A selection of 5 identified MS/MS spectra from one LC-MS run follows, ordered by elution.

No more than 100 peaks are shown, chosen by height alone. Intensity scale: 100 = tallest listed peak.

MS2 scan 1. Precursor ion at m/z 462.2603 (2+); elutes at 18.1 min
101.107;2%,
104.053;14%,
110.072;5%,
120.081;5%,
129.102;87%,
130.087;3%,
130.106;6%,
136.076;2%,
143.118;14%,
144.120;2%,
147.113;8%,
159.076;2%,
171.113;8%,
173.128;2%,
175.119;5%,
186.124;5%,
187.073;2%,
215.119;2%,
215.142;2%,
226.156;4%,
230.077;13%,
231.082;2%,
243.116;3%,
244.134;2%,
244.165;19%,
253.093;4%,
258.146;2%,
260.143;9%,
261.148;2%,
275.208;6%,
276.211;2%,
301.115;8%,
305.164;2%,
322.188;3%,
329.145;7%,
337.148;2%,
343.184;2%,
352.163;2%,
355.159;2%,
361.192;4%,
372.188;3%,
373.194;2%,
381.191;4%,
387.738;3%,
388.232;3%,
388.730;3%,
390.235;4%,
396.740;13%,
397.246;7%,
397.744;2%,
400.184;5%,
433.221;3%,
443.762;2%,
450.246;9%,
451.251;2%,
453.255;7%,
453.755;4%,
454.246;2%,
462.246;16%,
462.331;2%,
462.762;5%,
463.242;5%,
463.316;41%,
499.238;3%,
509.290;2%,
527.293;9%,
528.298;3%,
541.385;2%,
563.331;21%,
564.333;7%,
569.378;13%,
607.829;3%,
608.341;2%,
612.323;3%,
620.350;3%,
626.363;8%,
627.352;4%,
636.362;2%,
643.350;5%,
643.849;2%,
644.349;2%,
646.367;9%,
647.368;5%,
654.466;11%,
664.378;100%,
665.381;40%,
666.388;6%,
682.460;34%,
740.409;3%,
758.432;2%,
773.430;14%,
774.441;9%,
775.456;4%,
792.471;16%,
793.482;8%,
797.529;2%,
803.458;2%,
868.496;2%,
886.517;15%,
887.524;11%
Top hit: MKTLQFR
Chance of being right: 99%
Marked peaks: 175.119 (y1), 322.188 (y2), 450.246 (y3), 563.331 (y4), 664.378 (y5), 792.471 (y6), 396.740 (y6++), 260.143 (b2), 361.192 (b3), 305.164 (y2-NH3), 433.221 (y3-NH3), 646.367 (y5-H2O), 387.738 (y6-H2O++), 243.116 (b2-NH3), 343.184 (b3-H2O), 453.255 (parent-H2O++), 101.107 (imm(K)), 104.053 (imm(M)), 120.081 (imm(F)), 261.148 (b2 isotope), 451.251 (y3 isotope), 453.755 (parent-H2O++ isotope), 564.333 (y4 isotope), 647.368 (y5-H2O isotope), 665.381 (y5 isotope), 666.388 (y5 2nd isotope)
Probably co-isolated: VADNVLFVHDKK, charge 3, m/z 462.26; its peaks: 147.113 (y1), 171.113 (b2), 275.208 (y2), 390.235 (y3), 400.184 (b4), 527.293 (y4), 626.363 (y5), 773.430 (y6), 886.517 (y7)

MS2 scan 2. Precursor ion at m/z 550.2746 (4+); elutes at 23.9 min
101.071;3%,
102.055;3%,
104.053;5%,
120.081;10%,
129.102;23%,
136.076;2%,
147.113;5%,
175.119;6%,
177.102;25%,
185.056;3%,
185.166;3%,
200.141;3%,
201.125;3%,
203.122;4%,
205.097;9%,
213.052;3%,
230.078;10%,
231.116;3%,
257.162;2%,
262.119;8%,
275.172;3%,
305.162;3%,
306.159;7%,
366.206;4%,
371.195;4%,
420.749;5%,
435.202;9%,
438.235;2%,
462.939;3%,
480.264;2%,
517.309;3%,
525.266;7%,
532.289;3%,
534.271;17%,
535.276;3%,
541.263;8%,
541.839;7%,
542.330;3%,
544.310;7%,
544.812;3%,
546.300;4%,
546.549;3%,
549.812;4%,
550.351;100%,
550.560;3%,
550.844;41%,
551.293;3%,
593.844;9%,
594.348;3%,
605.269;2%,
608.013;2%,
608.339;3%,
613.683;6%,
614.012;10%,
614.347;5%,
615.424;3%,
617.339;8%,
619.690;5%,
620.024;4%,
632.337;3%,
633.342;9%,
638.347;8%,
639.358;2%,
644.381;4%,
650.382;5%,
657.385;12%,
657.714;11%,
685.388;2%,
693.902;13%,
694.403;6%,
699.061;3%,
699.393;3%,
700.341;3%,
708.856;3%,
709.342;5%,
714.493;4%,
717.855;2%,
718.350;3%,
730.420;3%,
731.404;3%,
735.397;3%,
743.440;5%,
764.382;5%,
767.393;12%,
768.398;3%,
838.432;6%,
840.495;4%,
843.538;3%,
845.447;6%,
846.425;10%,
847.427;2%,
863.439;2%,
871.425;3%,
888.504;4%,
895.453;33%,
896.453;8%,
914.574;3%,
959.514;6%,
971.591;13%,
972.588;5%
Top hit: QELHNLQKENAEMVVEMR
Chance of being right: 99%
Marked peaks: 175.119 (y1), 306.159 (y2), 435.202 (y3), 534.271 (y4), 633.342 (y5), 764.382 (y6), 371.195 (b3), 863.439 (b7), 717.855 (b12++), 605.269 (b5-NH3), 718.350 (b6-NH3), 846.425 (b7-NH3), 708.856 (b12-H2O++), 709.342 (b12-NH3++), 101.071 (a1), 102.055 (imm(E)), 104.053 (imm(M)), 535.276 (y4 isotope), 847.427 (b7-NH3 isotope)

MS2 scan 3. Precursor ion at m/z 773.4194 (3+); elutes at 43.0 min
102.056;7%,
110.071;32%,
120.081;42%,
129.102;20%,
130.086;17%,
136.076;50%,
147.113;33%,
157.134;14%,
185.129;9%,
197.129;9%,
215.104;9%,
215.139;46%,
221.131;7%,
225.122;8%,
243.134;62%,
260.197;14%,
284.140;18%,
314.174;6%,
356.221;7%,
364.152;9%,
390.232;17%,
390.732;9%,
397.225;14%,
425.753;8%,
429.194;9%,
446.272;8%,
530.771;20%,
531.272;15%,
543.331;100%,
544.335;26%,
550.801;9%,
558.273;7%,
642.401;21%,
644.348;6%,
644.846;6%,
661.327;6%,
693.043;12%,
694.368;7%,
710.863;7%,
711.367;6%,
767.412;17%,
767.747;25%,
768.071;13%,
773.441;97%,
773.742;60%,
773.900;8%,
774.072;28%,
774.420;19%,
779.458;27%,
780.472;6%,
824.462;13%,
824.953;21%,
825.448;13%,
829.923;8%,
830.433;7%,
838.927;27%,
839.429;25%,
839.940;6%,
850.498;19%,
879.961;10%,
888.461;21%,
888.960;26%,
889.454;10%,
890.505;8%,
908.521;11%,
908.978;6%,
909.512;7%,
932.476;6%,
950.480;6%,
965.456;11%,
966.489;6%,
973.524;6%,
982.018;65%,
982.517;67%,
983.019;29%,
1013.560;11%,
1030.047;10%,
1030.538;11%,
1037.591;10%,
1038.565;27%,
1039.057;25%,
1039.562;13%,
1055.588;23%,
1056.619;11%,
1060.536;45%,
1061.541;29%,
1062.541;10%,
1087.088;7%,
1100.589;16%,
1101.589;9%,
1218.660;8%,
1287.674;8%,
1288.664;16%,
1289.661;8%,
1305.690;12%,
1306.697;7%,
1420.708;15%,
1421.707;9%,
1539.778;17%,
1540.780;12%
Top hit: ELLPDRLAFYSYAHVPWLK
Chance of being right: 99%
Marked peaks: 147.113 (y1), 260.197 (y2), 446.272 (y3), 543.331 (y4), 642.401 (y5), 779.458 (y6), 390.232 (y6++), 850.498 (y7), 425.753 (y7++), 1013.560 (y8), 1100.589 (y9), 550.801 (y9++), 982.018 (y16++), 1038.565 (y17++), 243.134 (b2), 356.221 (b3), 908.521 (b8), 1055.588 (b9), 1218.660 (b10), 1305.690 (b11), 1539.778 (b13), 838.927 (b14++), 888.461 (b15++), 129.102 (y1-H2O), 130.086 (y1-NH3), 1030.047 (y17-NH3++), 225.122 (b2-H2O), 890.505 (b8-H2O), 1037.591 (b9-H2O), 1287.674 (b11-H2O), 1288.664 (b11-NH3), 644.348 (b11-H2O++), 829.923 (b14-H2O++), 879.961 (b15-NH3++), 102.056 (a1), 215.139 (a2), 767.412 (parent-H2O+++), 157.134 (int. LA-CO), 185.129 (int. LA), 197.129 (int. VP), 284.140 (int. PW), 397.225 (int. PWL), 110.071 (imm(H)), 120.081 (imm(F)), 136.076 (imm(Y)), 390.732 (y6++ isotope), 544.335 (y4 isotope), 644.846 (b11-H2O++ isotope), 767.747 (parent-H2O+++ isotope), 839.429 (b14++ isotope), 888.960 (b15++ isotope), 889.454 (b15++ 2nd isotope), 982.517 (y16++ isotope), 983.019 (y16++ 2nd isotope), 1101.589 (y9 isotope), 1289.661 (b11-NH3 isotope), 1306.697 (b11 isotope), 1540.780 (b13 isotope)

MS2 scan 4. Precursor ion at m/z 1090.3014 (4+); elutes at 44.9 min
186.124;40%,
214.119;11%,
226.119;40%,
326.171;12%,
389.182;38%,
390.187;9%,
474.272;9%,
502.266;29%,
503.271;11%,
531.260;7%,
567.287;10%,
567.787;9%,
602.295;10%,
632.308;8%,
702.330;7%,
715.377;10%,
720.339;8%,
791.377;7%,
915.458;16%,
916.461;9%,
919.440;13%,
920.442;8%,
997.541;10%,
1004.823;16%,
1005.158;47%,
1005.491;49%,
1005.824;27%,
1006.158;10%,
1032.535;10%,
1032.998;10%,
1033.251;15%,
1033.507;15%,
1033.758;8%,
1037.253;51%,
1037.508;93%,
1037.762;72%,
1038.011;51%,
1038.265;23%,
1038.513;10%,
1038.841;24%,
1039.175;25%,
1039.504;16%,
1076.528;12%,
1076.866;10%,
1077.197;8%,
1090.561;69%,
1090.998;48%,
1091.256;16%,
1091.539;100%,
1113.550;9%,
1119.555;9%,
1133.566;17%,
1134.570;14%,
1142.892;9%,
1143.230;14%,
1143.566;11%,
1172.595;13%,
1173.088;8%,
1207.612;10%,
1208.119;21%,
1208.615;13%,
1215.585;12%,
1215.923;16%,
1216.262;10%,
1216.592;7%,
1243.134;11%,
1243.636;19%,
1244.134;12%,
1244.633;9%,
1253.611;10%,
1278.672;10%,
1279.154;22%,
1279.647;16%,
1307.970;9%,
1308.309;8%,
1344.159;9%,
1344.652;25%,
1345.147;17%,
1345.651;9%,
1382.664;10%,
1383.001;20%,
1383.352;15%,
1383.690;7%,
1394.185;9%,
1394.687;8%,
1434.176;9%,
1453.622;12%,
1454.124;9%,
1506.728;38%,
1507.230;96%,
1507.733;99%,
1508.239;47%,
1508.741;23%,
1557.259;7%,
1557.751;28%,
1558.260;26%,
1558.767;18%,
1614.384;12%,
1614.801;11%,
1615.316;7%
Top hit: NVPQYISMAQLTPEVMAAAEESAKEQLKAEGKPEQIWDK
Chance of being right: 90%
Marked peaks: 915.458 (y7), 1207.612 (y21++), 1243.134 (y22++), 1278.672 (y23++), 1344.159 (y24++), 1506.728 (y27++), 1004.823 (y27+++), 1557.259 (y28++), 214.119 (b2), 602.295 (b5), 715.377 (b6), 186.124 (a2), 916.461 (y7 isotope), 1005.158 (y27+++ isotope), 1005.491 (y27+++ 2nd isotope), 1005.824 (y27+++ 3rd isotope), 1208.119 (y21++ isotope), 1208.615 (y21++ 2nd isotope), 1243.636 (y22++ isotope), 1244.134 (y22++ 2nd isotope), 1244.633 (y22++ 3rd isotope), 1344.652 (y24++ isotope), 1345.147 (y24++ 2nd isotope), 1345.651 (y24++ 3rd isotope), 1507.230 (y27++ isotope), 1507.733 (y27++ 2nd isotope), 1508.239 (y27++ 3rd isotope)

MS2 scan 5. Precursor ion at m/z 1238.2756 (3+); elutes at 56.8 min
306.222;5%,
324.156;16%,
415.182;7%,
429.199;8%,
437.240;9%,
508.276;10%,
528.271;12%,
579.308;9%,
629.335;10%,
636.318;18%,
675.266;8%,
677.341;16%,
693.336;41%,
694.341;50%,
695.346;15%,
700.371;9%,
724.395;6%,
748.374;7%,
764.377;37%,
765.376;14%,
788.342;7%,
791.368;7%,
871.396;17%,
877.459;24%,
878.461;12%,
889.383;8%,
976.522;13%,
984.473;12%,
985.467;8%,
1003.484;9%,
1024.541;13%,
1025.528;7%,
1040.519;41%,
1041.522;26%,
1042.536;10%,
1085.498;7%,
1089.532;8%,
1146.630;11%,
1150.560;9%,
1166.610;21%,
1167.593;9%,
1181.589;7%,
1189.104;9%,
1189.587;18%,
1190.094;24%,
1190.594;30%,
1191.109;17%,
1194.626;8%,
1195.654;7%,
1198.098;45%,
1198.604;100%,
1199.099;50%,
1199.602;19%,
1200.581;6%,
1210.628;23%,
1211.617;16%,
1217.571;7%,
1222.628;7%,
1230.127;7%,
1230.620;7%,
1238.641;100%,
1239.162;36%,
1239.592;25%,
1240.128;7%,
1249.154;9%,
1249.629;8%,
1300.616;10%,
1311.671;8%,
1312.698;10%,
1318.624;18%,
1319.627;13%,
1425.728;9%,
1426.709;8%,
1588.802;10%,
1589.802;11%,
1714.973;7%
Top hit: IEDAVMETLSQTPPELAADIYNTGIYLAGGGSM[Oxidation]LR
Chance of being right: 90%
Marked peaks: 636.318 (y6), 693.336 (y7), 764.377 (y8), 877.459 (y9), 1040.519 (y10), 1210.628 (y12), 1311.671 (y13), 1425.728 (y14), 1588.802 (y15), 1198.098 (y23++), 1200.581 (y34+++), 429.199 (b4), 528.271 (b5), 788.342 (b7), 889.383 (b8), 1089.532 (b10), 1217.571 (b11), 1318.624 (b12), 629.335 (y7-CH4SO), 700.371 (y8-CH4SO), 976.522 (y10-CH4SO), 1146.630 (y12-CH4SO), 1189.104 (y23-H2O++), 1189.587 (y23-NH3++), 1240.128 (y24-NH3++), 871.396 (b8-H2O), 984.473 (b9-H2O), 1300.616 (b12-H2O), 324.156 (int. PPE), 415.182 (int. EDAV), 437.240 (int. PPEL), 508.276 (int. PPELA), 765.376 (y8 isotope), 878.461 (y9 isotope), 985.467 (b9-H2O isotope), 1041.522 (y10 isotope), 1190.094 (y23-NH3++ isotope), 1190.594 (y23-NH3++ 2nd isotope), 1198.604 (y23++ isotope), 1199.099 (y23++ 2nd isotope), 1199.602 (y23++ 3rd isotope), 1319.627 (b12 isotope), 1589.802 (y15 isotope)

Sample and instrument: The study's record names Cellulophaga lytica and Pseudosulfitobacter pseudonitzschiae. Sample conditions: material: cells from agar colonies; medium: RMAR agar (1.2% agar). Proteolysis was carried out with trypsin. Instrument = Orbitrap Exploris 480; fragmentation = HCD.